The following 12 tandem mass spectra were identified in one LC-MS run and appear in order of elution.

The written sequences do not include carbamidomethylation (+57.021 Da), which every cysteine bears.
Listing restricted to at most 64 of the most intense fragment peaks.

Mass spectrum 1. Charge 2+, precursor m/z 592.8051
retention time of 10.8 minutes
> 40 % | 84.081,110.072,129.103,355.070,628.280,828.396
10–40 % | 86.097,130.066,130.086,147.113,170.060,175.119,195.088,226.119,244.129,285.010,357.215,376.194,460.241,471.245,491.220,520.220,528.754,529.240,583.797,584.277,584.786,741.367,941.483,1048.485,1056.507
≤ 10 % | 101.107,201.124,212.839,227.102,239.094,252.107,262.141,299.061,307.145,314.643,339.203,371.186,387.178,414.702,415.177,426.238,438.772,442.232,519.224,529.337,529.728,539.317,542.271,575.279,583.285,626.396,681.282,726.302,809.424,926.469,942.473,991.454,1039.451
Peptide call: KDLSIHDNSR (99%)
Peak assignments: 84.081 (imm(K-NH3)), 86.097 (imm(L/I)), 101.107 (a1), 110.072 (imm(H)), 175.119 (y1), 201.124 (internal LS), 226.119 (b2-H2O), 227.102 (b2-NH3), 244.129 (b2), 314.643 (y5(2+)), 339.203 (b3-H2O), 357.215 (b3), 371.186 (y6(2+)), 376.194 (y3), 414.702 (y7(2+)), 426.238 (b4-H2O), 471.245 (y8(2+)), 491.220 (y4), 528.754 (y9(2+)), 539.317 (b5-H2O), 583.797 (precursor-H2O(2+)), 628.280 (y5), 741.367 (y6), 828.396 (y7), 941.483 (y8), 1056.507 (y9)

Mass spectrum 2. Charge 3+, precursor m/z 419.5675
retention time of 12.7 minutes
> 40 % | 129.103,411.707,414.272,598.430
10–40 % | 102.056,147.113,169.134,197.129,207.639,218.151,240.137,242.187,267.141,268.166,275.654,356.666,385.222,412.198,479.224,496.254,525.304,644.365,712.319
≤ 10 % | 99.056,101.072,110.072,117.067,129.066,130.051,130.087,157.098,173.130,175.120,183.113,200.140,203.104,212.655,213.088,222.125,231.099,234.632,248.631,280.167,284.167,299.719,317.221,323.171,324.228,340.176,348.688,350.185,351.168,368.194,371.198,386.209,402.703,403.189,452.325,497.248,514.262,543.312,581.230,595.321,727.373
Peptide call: EKQQVTEPVAK (99%)
Peak assignments: 101.072 (imm(Q)), 102.056 (a1), 129.103 (y1-H2O), 130.087 (y1-NH3), 147.113 (y1), 200.140 (y2-H2O), 207.639 (y4(2+)), 218.151 (y2), 240.137 (b2-H2O), 248.631 (b4-H2O(2+)), 268.166 (internal PVA), 317.221 (y3), 348.688 (b6-H2O(2+)), 368.194 (b3-H2O), 385.222 (internal KQQ), 386.209 (b3), 414.272 (y4), 496.254 (b4-H2O), 514.262 (b4), 525.304 (y5-H2O), 543.312 (y5), 595.321 (b5-H2O), 644.365 (y6)

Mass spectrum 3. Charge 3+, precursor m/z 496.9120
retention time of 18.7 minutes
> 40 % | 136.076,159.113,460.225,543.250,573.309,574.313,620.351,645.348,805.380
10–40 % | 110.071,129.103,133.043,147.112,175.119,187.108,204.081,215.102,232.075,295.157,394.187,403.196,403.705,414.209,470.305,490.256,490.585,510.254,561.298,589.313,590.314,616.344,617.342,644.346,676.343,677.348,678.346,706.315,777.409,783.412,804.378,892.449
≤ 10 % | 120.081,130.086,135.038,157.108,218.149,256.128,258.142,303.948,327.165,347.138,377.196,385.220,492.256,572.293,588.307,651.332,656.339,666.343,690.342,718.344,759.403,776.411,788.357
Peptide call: RQEEYYGYRPK (99%)
Peak assignments: 129.103 (y1-H2O), 130.086 (y1-NH3), 136.076 (imm(Y)), 147.112 (y1), 414.209 (b3), 543.250 (b4), 620.351 (y5), 706.315 (b5), 783.412 (y6)

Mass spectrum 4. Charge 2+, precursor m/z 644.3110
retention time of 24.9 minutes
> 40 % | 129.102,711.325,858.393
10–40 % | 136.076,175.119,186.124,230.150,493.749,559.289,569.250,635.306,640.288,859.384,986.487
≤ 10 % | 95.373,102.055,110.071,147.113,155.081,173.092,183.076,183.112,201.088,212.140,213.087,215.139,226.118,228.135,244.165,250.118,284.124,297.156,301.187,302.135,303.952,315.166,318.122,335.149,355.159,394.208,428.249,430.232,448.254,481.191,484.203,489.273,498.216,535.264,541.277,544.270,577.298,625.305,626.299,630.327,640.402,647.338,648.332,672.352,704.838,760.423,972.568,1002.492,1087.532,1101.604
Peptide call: EATKFAAAYCR (99%)
Peak assignments: 102.055 (a1), 136.076 (imm(Y)), 173.092 (a2), 175.119 (y1), 183.076 (b2-H2O), 201.088 (b2), 212.140 (internal TK-H2O), 230.150 (internal TK), 284.124 (b3-H2O), 301.187 (internal ATK), 302.135 (b3), 318.122 (y2-NH3), 335.149 (y2), 430.232 (b4), 448.254 (internal ATKF), 481.191 (y3-NH3), 493.749 (y8(2+)), 498.216 (y3), 535.264 (y9-H2O(2+)), 544.270 (y9(2+)), 559.289 (b5-H2O), 569.250 (y4), 577.298 (b5), 630.327 (b6-H2O), 635.306 (precursor-H2O(2+)), 640.288 (y5), 648.332 (b6), 711.325 (y6), 858.393 (y7), 986.487 (y8), 1087.532 (y9)

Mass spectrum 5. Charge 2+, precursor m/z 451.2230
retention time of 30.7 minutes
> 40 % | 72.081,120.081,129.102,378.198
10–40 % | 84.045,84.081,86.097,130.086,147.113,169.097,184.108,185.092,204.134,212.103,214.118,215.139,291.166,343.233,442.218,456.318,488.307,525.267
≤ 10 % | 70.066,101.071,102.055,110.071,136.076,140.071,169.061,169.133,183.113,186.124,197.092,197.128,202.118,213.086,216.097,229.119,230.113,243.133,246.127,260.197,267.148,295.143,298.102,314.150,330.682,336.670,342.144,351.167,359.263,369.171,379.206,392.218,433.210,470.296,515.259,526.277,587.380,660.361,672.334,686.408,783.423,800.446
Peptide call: QTFFSSGK (99%)
Peak assignments: 84.045 (imm(Q-NH3)), 84.081 (imm(K-NH3)), 101.071 (a1), 120.081 (imm(F)), 129.102 (y1-H2O), 130.086 (y1-NH3), 147.113 (y1), 186.124 (y2-H2O), 202.118 (a2), 204.134 (y2), 212.103 (b2-H2O), 213.086 (b2-NH3), 230.113 (b2), 291.166 (y3), 336.670 (y6(2+)), 378.198 (y4), 442.218 (precursor-H2O(2+)), 525.267 (y5), 672.334 (y6)
Looks chimeric with: VNTELPVK (2+), giving 214.118 (b2), 343.233 (y3), 456.318 (y4), 686.408 (y6), 800.446 (y7)

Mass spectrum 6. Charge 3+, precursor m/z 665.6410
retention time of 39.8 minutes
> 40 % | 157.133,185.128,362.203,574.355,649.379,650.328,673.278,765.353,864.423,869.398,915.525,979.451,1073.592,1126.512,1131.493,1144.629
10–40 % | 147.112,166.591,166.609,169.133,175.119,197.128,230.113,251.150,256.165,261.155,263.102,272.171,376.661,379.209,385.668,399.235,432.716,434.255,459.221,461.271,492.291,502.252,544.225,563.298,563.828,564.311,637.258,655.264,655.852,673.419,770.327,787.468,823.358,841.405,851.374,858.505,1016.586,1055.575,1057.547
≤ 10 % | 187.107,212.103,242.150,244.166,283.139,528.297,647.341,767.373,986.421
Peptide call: EREEEPVFDVDSEMRK (99%)
Peak assignments: 147.112 (y1), 376.661 (b6-H2O(2+)), 385.668 (b6(2+)), 432.716 (y7(2+)), 434.255 (y3), 459.221 (internal PVFD), 563.298 (y4), 650.328 (y5), 655.264 (b5-H2O), 673.278 (b5), 765.353 (y6), 770.327 (b6), 841.405 (a7), 864.423 (y7), 869.398 (b7), 979.451 (y8), 1126.512 (y9), 1131.493 (b9)

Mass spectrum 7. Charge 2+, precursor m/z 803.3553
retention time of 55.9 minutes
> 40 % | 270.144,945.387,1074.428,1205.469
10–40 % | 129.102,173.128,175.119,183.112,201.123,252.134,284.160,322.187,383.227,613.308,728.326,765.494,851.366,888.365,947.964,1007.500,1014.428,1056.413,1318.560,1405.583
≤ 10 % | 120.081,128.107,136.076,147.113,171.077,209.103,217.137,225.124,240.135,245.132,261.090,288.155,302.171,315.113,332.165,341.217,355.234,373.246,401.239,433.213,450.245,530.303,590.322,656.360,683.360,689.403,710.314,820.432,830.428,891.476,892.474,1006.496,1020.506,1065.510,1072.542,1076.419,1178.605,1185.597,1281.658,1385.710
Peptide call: VTSLMEGCDYQFR (99%)
Peak assignments: 120.081 (imm(F)), 136.076 (imm(Y)), 173.128 (a2), 175.119 (y1), 183.112 (b2-H2O), 201.123 (b2), 217.137 (internal LM-CO), 245.132 (internal LM), 261.090 (internal ME), 270.144 (b3-H2O), 284.160 (internal TSL-H2O), 288.155 (b3), 302.171 (internal TSL), 322.187 (y2), 332.165 (internal SLM), 373.246 (a4), 383.227 (b4-H2O), 401.239 (b4), 433.213 (internal TSLM), 450.245 (y3), 613.308 (y4), 888.365 (y6), 945.387 (y7), 1056.413 (y8-H2O), 1074.428 (y8), 1205.469 (y9), 1318.560 (y10), 1405.583 (y11)

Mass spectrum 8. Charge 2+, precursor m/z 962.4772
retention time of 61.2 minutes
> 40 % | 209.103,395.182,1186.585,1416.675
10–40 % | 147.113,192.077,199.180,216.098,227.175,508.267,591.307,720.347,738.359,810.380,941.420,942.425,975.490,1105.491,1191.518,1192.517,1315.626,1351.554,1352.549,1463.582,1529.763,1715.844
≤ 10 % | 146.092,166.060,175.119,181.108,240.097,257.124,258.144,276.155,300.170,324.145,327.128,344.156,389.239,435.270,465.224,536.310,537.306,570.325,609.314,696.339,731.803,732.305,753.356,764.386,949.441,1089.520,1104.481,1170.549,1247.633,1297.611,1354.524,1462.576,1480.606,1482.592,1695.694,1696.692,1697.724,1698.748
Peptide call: AHWLTEPNPNAEELFR (90%)
Peak assignments: 175.119 (y1), 181.108 (a2), 209.103 (b2), 300.170 (internal WL), 324.145 (internal HW), 395.182 (b3), 435.270 (y3), 508.267 (b4), 591.307 (b5-H2O), 609.314 (b5), 720.347 (b6-H2O), 738.359 (b6), 764.386 (y6), 949.441 (b8), 975.490 (y8), 1089.520 (y9), 1186.585 (y10), 1297.611 (y11-H2O), 1315.626 (y11), 1416.675 (y12), 1529.763 (y13), 1715.844 (y14)
Looks chimeric with: LLSQQCSYMGGCFLEK (2+), giving 147.113 (y1), 227.175 (b2), 276.155 (y2), 389.239 (y3), 536.310 (y4), 570.325 (b5), 696.339 (y5), 753.356 (y6), 810.380 (y7), 941.420 (y8), 1104.481 (y9), 1191.518 (y10), 1351.554 (y11)

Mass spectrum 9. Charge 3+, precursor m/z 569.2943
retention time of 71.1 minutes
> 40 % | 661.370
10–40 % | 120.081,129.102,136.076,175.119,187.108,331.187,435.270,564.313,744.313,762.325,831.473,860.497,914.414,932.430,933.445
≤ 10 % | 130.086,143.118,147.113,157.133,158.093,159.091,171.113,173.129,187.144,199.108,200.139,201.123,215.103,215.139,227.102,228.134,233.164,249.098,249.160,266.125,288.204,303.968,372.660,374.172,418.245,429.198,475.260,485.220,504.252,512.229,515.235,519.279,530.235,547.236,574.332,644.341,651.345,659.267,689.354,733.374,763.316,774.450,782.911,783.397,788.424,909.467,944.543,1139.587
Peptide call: HQYTMTLGLPEFIR (99%)
Peak assignments: 120.081 (imm(F)), 136.076 (imm(Y)), 143.118 (internal LG-CO), 158.093 (y1-NH3), 171.113 (internal LG), 175.119 (y1), 187.144 (internal TL-CO), 199.108 (internal PE-CO), 215.139 (internal TL), 227.102 (internal PE), 249.098 (b2-NH3), 266.125 (b2), 288.204 (y2), 331.187 (y5(2+)), 372.660 (b6-H2O(2+)), 374.172 (internal PEF), 418.245 (y3-NH3), 429.198 (b7-H2O(2+)), 435.270 (y3), 512.229 (b4-H2O), 530.235 (b4), 564.313 (y4), 644.341 (y5-NH3), 661.370 (y5), 744.313 (b6-H2O), 762.325 (b6), 774.450 (y6), 831.473 (y7), 914.414 (b8-H2O), 932.430 (b8)

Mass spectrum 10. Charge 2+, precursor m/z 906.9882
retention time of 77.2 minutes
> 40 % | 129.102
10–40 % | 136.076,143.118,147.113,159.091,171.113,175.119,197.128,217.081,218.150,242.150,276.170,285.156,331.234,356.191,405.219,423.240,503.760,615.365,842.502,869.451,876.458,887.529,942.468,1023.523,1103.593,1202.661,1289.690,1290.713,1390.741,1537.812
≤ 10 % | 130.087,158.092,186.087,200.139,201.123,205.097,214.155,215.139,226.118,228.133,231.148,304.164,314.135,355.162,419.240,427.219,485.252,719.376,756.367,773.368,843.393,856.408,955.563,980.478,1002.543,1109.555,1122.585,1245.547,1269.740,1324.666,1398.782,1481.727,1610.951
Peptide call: FKFTSVTDSLEQVLAK (99%)
Peak assignments: 129.102 (y1-H2O), 130.087 (y1-NH3), 147.113 (y1), 200.139 (y2-H2O), 201.123 (y2-NH3), 218.150 (y2), 276.170 (b2), 331.234 (y3), 423.240 (b3), 1002.543 (y9), 1103.593 (y10), 1109.555 (b10-NH3), 1202.661 (y11), 1289.690 (y12), 1390.741 (y13), 1537.812 (y14)

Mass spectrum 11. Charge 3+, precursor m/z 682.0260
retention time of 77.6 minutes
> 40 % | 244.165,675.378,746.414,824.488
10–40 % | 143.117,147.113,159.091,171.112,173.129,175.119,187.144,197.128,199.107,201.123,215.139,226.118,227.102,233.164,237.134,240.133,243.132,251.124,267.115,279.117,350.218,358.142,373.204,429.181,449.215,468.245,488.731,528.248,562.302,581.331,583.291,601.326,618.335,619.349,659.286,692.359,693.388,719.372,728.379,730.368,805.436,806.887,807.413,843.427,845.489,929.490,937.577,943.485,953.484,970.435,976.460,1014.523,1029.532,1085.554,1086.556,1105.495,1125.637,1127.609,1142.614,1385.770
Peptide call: MPEMAVPDVHLPELQLPK (90%)
Peak assignments: 147.113 (y1), 244.165 (y2), 350.218 (internal VHL), 358.142 (b3), 429.181 (internal PEMA), 449.215 (internal PDVH), 468.245 (internal PELQ), 528.248 (internal PEMAV), 581.331 (internal PELQL), 659.286 (b6), 693.388 (y12(2+)), 824.488 (y7), 937.577 (y8), 970.435 (b9), 1385.770 (y12)

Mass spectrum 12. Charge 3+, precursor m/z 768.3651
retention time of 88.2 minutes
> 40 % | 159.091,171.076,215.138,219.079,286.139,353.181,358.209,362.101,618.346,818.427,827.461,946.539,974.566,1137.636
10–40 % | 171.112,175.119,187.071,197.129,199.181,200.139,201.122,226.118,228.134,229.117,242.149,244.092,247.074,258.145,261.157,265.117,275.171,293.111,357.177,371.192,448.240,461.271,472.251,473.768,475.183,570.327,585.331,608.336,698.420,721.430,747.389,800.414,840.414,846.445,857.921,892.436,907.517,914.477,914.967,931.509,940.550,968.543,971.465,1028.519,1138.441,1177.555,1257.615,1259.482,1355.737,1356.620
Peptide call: YETWCYELNLIAEGLKATE (90%)
Peak assignments: 159.091 (imm(W)), 265.117 (a2), 293.111 (b2), 448.240 (y4), 618.346 (y6), 747.389 (y7), 800.414 (y8-H2O), 818.427 (y8), 914.477 (y9-NH3), 931.509 (y9)

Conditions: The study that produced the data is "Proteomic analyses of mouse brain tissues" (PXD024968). In terms of species, the sample is from Mus musculus. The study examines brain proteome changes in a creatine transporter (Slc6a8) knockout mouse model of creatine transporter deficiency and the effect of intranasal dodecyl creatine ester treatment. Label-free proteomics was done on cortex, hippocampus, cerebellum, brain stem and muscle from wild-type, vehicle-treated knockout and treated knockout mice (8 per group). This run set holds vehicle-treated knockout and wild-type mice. For digestion, trypsin was used. Acquired on Q Exactive HF with HCD.